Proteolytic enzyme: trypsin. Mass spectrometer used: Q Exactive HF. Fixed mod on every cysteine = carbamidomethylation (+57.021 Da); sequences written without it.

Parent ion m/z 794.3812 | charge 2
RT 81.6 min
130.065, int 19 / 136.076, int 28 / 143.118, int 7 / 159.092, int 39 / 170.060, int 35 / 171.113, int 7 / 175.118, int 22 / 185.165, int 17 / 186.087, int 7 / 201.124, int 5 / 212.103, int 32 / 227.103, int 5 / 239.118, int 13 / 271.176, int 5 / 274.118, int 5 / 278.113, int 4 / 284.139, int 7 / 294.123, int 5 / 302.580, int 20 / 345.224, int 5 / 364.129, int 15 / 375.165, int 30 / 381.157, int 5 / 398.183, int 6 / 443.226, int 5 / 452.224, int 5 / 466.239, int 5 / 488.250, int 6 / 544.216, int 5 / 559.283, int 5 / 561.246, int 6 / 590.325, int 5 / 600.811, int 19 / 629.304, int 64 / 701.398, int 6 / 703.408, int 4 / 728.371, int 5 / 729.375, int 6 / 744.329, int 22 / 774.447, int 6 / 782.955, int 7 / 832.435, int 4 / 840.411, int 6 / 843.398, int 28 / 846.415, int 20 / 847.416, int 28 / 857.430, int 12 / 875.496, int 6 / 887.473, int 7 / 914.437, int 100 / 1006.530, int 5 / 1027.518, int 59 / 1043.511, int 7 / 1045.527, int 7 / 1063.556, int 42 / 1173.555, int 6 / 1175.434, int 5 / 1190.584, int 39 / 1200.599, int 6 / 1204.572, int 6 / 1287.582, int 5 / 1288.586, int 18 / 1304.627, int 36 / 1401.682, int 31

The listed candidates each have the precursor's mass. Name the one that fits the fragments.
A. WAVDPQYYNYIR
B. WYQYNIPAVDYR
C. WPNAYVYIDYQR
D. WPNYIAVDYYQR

D.

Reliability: 99%
Peak identities:
914.437	y7
629.304	y4
1027.518	y8
1190.584	y9
159.092	Imm-W
1304.627	y10
212.103	internal-PN
1401.682	y11
375.165	internal-PNY
136.076	Imm-Y
843.398	y6
175.118	y1
744.329	y5
171.113	internal-AV
143.118	internal-AV-CO
284.139	b2
398.183	b3
488.250	internal-PNYI
1173.555	y9-NH3
561.246	b4
381.157	b3-NH3
544.216	b4-NH3
466.239	y3
278.113	internal-NY